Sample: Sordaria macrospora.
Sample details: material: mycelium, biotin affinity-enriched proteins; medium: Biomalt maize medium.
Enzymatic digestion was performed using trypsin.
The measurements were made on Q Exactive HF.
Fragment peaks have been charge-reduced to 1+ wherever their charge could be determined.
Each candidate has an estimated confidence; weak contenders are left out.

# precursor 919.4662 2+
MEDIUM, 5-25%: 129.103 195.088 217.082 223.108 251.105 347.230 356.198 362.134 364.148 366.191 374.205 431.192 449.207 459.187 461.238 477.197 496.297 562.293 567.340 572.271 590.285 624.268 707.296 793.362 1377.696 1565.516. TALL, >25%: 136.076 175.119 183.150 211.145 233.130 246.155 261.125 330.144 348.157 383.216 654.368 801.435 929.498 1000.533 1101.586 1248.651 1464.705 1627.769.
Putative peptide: LPYSEFTAQFSALHAR (firm, 99%)
Molecular formula: C85H124N22O24 | Calculated mass: 1836.9159 Da | Precursor mass error: +1.1 ppm | Organism: Sordaria macrospora
Interpreted peaks:
mz,ion
136.076,imm Y
175.119,y1
183.150,a2
211.145,b2
217.082,int SE
223.108,int YS-CO
233.130,int PY-CO
246.155,y2
251.105,int YS
261.125,int PY
330.144,int PYS-H2O
348.157,int PYS
356.198,b3-H2O
364.148,int SEF
366.191,y3-NH3
374.205,b3
383.216,y3
449.207,int EFTA
461.238,b4
477.197,int PYSE
496.297,y4
567.340,y5
572.271,b5-H2O
590.285,b5
624.268,int PYSEF
654.368,y6
801.435,y7
929.498,y8
1000.533,y9
1101.586,y10
1248.651,y11
1377.696,y12
1464.705,y13
1627.769,y14